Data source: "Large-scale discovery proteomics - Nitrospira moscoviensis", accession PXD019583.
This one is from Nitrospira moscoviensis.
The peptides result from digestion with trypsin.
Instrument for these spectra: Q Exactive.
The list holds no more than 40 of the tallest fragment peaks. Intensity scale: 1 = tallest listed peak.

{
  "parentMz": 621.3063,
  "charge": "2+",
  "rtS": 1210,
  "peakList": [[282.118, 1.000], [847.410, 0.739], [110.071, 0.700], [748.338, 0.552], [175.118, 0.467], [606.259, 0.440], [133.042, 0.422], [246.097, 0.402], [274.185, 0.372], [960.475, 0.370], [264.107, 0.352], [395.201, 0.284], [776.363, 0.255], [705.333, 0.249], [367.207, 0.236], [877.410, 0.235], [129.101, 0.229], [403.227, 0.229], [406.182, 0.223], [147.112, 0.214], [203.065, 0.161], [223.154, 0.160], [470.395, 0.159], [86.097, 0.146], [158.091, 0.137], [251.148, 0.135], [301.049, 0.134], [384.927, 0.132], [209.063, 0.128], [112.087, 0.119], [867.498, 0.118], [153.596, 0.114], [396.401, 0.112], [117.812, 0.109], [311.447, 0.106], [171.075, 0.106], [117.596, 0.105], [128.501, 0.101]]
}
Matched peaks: 175.118 = y1, 274.185 = y2, 403.227 = y3, 748.338 = y6, 847.410 = y7, 282.118 = b3, 395.201 = b4, 158.091 = y1-NH3, 264.107 = b3-H2O, 367.207 = a4, 223.154 = internal HL-CO, 251.148 = internal HL, 86.097 = immonium L/I, 110.071 = immonium H, 112.087 = immonium R-NH3
Sequences that fit: {"GSHLVTEDEVR": "confident"}
Elemental formula: C51H84N16O20 | Calculated monoisotopic mass: 1240.6048 Da | Mass error: -5.4 ppm | Matched intensity: 55% | Backbone bonds with an ion: 6 of 10 | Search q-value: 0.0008 | Precursor neutral mass: 1240.598 Da